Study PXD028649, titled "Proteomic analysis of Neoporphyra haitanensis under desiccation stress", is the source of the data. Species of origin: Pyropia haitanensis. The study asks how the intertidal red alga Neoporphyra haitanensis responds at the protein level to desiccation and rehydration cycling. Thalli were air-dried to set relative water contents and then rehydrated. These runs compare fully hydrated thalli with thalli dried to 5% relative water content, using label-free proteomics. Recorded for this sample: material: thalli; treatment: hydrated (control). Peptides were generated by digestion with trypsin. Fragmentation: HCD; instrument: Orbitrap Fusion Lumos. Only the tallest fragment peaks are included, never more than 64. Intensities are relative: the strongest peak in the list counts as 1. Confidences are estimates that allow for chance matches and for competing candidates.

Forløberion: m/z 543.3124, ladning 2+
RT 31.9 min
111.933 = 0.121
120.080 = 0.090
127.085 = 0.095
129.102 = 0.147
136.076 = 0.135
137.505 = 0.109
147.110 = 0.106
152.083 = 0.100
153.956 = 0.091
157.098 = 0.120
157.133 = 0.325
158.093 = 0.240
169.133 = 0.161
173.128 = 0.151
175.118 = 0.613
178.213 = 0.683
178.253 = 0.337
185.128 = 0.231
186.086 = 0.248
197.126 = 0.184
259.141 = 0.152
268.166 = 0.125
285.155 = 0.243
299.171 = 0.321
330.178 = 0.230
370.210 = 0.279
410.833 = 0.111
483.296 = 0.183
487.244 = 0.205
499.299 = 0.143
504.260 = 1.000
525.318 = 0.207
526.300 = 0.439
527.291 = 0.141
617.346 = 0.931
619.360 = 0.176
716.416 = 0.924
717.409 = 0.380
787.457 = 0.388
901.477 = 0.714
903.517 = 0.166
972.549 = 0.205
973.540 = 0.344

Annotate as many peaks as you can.
a2 157.13, y1-NH3 158.09, y1 175.12, b2 185.13, internal-AN 186.09, internal-NAV 285.16, b3 299.17, b4 370.21, y4 504.26, y5 617.35, y6 716.42, y7 787.46, y8 901.48

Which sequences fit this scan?
1. LANAVLPTMR (secure, 99%)

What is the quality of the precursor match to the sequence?
Error in ppm: +3.6 (calculated m/z 543.3104).